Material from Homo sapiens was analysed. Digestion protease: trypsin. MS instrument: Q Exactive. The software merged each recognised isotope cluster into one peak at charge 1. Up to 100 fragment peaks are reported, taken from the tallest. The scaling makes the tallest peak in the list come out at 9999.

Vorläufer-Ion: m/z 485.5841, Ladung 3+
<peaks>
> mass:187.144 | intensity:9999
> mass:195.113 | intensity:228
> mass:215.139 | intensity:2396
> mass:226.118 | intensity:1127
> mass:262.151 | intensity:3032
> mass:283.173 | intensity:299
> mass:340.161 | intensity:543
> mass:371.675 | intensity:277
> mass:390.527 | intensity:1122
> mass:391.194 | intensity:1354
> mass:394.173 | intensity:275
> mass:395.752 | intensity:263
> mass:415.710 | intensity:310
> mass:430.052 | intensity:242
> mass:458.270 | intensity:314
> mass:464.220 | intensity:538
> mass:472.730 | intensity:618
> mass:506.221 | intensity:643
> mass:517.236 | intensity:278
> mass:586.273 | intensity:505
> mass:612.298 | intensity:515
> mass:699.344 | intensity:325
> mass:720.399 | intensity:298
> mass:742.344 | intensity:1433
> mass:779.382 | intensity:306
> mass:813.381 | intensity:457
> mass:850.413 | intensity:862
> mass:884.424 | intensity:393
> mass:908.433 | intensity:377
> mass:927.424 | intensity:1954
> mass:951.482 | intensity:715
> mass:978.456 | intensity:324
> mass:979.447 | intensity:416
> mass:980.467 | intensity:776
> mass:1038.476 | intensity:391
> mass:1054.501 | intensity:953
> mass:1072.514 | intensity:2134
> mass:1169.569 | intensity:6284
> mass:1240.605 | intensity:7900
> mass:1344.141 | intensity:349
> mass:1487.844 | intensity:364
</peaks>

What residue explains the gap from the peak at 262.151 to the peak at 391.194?
The interval measures 129.043 and matches glutamate (E), residue mass 129.043.

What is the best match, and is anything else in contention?
TIAPQNAPRDESR (0.99)

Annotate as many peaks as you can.
  262.151 y(2)
  391.194 y(3)
  506.221 y(4)
  415.710 y(7)^2
  472.730 y(8)^2
  1072.514 y(9)
  1169.569 y(10)
  390.527 y(10)^3
  1240.605 y(11)
  215.139 b(2)
  742.344 y(6)-17
  371.675 y(6)-17^2
  813.381 y(7)-17
  927.424 y(8)-17
  464.220 y(8)-17^2
  1054.501 y(9)-18
  612.298 y(11)-17^2
  187.144 a(2)
  226.118 int(PQ)
  340.161 int(PQN)